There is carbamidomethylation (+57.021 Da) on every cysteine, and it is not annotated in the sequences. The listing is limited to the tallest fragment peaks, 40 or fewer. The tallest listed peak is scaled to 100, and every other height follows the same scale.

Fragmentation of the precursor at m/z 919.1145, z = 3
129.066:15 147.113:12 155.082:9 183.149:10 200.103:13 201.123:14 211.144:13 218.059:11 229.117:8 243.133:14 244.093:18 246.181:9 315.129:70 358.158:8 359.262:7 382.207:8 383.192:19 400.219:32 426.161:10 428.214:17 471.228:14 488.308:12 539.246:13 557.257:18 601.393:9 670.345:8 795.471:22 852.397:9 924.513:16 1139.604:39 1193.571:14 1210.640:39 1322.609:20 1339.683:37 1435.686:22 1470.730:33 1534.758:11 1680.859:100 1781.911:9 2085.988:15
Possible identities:
#1 AGADIELGCSTPLMEASQEGHLELVK, confident
Modified residues: only the fixed ones
Monoisotopic mass: 2754.3204 Da
Precursor neutral mass: 2754.322 Da
Order not fixed by the main ion series: A1-G2, G8-S10, P12-L13, S17-Q18, G20-H21
Peak annotations: 129.066 b2; 147.113 y1; 183.149 int. PL-CO; 200.103 b3; 201.123 int. DI-CO; 211.144 int. PL; 218.059 int. GC; 229.117 int. DI; 243.133 int. IE; 244.093 int. GAD; 246.181 y2; 315.129 b4; 358.158 int. DIE; 359.262 y3; 400.219 a5; 428.214 b5; 471.228 int. PLME; 488.308 y4; 539.246 b6-H2O; 557.257 b6; 601.393 y5; 670.345 b7; 795.471 y7; 924.513 y8; 1139.604 y10; 1210.640 y11; 1339.683 y12; 1470.730 y13; 1680.859 y15; 1781.911 y16; 2085.988 y19

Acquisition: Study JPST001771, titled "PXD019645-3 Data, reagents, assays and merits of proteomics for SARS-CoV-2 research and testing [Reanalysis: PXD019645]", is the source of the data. Sample details: material: cells. Proteins were subjected to digestion with trypsin. For these measurements the instrument was Orbitrap Fusion Lumos.